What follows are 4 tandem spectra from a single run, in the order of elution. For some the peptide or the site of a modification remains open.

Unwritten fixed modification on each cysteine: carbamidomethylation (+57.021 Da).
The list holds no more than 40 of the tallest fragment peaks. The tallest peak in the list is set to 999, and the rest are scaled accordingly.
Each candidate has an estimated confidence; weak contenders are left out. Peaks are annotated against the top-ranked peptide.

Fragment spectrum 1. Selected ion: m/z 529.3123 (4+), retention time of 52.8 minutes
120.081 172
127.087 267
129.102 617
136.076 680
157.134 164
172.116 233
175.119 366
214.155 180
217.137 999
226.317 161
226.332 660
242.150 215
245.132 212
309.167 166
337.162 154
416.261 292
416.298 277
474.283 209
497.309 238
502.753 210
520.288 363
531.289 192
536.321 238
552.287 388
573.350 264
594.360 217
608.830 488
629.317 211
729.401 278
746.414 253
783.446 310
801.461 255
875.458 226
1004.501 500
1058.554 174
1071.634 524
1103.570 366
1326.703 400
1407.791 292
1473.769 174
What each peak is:
ion	m/z
y(3)	416.298
y(9)	1071.634
y(9)++	536.321
y(13)	1407.791
b(5)	497.309
b(6)	594.360
y(1)-H2O	129.102
b(9)-H2O++	416.261
a(2)	127.087
Proposed sequence: GPLKTPIAAGHPSMNLLLRK (prob. 0.90)
PTMs: none | Molecular formula: C95H164N28O24S | Backbone bonds with an ion: 5 of 19 | From protein: Isocitrate dehydrogenase [NAD] subunit alpha, mitochondrial (Idh3a, Q99NA5) | Observed mass: 2113.220 Da | Stretches of unproven order: G1-T5, A8-H11, P12-L17, L18-K20

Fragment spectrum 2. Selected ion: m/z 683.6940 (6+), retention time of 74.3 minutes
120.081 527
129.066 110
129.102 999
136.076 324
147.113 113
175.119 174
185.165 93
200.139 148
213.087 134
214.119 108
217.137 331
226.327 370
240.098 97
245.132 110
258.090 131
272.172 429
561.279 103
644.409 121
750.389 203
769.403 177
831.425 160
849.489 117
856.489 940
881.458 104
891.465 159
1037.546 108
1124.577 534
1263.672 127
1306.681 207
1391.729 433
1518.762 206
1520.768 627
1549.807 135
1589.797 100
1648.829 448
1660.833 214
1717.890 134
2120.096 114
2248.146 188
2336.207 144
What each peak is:
ion	m/z
y(1)	175.119
y(6)	644.409
y(8)	856.489
y(16)++	891.465
y(21)	2336.207
b(10)	1263.672
b(11)	1391.729
b(12)	1520.768
b(13)	1648.829
b(14)++	881.458
y(19)-NH3	2120.096
y(20)-NH3	2248.146
y(20)-NH3++	1124.577
b(28)-H2O++	1660.833
int(AK)	200.139
int(PD)	213.087
Proposed sequence: KIHEEEVRELQEQLAQQQVHVEM[Oxidation]DVAKPDLTAALR (prob. 0.90)
PTMs: oxidation on M23 | Molecular formula: C175H290N52O59S | Backbone bonds with an ion: 9 of 34 | From protein: Glial fibrillary acidic protein (Gfap, P47819) | Observed mass: 4096.120 Da | Stretches of unproven order: K1-L10, A15-V19, H20-K27, P28-D29, L30-L34

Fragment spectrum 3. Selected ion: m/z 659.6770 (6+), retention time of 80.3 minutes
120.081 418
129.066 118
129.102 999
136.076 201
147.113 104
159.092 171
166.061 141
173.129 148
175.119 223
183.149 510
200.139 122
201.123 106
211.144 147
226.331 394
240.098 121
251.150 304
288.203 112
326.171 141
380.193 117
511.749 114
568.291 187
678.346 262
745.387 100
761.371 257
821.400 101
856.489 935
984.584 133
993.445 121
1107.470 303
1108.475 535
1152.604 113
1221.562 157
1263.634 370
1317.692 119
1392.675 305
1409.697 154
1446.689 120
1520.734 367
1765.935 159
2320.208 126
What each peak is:
ion	m/z
y(1)	175.119
y(2)	288.203
y(8)	856.489
y(9)	984.584
y(16)	1765.935
y(21)	2320.208
b(2)	251.150
b(3)	380.193
b(8)++	511.749
b(9)++	568.291
b(10)	1263.634
b(11)	1392.675
b(12)	1520.734
int(PDL)	326.171
Proposed sequence: IHEEEVRELQEQLAQQQVHVEMDVAKPDLTAALR (prob. 0.90)
PTMs: none | Molecular formula: C169H278N50O57S | Backbone bonds with an ion: 13 of 33 | From protein: Glial fibrillary acidic protein (Gfap, P47819) | Observed mass: 3952.018 Da | Stretches of unproven order: I1-H2, E4-E8, A14-V18, H19-A25, P27-A32

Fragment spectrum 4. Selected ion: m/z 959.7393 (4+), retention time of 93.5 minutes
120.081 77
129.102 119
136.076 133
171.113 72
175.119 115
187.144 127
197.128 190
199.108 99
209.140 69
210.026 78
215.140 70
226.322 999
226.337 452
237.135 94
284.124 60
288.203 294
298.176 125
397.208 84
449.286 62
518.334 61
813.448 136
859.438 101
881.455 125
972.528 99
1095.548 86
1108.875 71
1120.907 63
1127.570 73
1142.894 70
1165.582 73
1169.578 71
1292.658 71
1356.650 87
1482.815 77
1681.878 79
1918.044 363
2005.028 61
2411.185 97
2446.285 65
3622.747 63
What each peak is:
ion	m/z
y(1)	175.119
y(2)	288.203
y(15)++	881.455
y(18)	2005.028
y(22)	2411.185
b(2)	215.140
b(2)-H2O	197.128
b(3)-H2O	298.176
a(2)	187.144
imm. F	120.081
imm. Y	136.076
Proposed sequence: LTTPTYGDLNHLVSATM[Oxidation]SGVTTCLRFPGQLNADLR (prob. 0.60)
Observed mass: 3834.928 Da

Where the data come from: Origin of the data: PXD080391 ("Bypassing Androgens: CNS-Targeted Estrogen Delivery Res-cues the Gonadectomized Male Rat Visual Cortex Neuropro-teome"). Taxon: Rattus norvegicus. Recorded for this sample: strain: Brown Norway; material: visual cortex; treatment: orchiectomy. The peptides result from digestion with trypsin. The mass spectrometer used for acquisition was Orbitrap Exploris 480.